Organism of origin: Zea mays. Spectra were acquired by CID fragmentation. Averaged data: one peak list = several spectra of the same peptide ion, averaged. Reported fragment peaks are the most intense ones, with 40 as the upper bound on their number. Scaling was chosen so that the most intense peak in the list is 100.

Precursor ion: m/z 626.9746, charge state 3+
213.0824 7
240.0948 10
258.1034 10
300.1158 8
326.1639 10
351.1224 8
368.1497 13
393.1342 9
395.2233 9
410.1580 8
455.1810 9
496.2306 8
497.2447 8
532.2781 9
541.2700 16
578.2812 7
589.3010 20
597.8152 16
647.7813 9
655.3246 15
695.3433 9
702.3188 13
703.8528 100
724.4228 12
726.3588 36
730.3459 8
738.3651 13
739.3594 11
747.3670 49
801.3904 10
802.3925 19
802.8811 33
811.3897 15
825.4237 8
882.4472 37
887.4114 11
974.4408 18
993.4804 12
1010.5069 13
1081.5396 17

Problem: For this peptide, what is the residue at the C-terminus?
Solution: Lysine (K).

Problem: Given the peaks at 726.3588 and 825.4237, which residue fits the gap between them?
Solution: They sit 99.0649 apart, and that matches valine (V) (residue mass 99.0684).

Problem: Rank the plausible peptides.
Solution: EQQSPDIAQGVHGHFTK
Match confidence: secure

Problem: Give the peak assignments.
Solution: 395.2233 y3, 532.2781 y4, 589.3010 y5, 726.3588 y6, 825.4237 y7, 882.4472 y8, 1010.5069 y9, 1081.5396 y10, 541.2700 y10++, 597.8152 y11++, 655.3246 y12++, 703.8528 y13++, 747.3670 y14++, 811.3897 y15++, 258.1034 b2, 993.4804 y9-NH3, 497.2447 y9-NH3++, 695.3433 y13-NH3++, 738.3651 y14-H2O++, 802.3925 y15-H2O++, 802.8811 y15-NH3++, 240.0948 b2-H2O, 368.1497 b3-H2O, 455.1810 b4-H2O, 213.0824 int(PD), 300.1158 int(SPD), 326.1639 int(PDI)

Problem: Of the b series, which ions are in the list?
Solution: b2.